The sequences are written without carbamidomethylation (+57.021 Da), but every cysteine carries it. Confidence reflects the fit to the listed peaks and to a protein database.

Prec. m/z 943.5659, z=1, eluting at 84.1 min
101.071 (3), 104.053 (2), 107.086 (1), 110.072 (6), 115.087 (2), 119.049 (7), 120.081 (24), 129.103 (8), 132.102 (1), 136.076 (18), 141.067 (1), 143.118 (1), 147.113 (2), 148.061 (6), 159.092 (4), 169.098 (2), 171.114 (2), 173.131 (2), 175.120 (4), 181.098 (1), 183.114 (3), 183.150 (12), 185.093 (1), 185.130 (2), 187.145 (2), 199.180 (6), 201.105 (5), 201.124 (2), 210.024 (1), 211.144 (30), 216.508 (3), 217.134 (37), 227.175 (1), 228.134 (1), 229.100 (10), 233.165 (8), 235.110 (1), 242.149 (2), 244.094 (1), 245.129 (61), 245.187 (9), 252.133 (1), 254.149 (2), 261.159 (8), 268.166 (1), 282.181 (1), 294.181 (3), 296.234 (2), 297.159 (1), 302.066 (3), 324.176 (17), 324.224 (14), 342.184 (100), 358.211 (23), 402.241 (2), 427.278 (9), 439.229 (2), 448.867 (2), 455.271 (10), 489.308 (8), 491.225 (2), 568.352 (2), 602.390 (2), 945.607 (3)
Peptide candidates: {"MPIIPFLL": "98%"}
Modified residues: none | Backbone bonds with an ion: 5 of 7 | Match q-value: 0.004 | Taxon: Mus musculus | Residues whose order the peaks leave open: M1-P2, P5-F6
Interpreted peaks:
  104.053 Imm-M
  120.081 Imm-F
  132.102 y(1)+
  201.105 a(2)+
  227.175 y(2)-H2O+
  229.100 b(2)+
  245.187 y(2)+
  342.184 b(3)+
  358.211 int IPF
  427.278 a(4)+
  455.271 b(4)+
  489.308 y(4)+
  568.352 int PIIPF
  602.390 y(5)+

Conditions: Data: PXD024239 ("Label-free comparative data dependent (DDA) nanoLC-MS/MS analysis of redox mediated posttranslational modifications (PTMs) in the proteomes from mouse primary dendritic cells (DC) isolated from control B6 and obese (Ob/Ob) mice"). Biological source: Mus musculus. Enzyme used for proteolysis: trypsin. MS used: Q Exactive HF.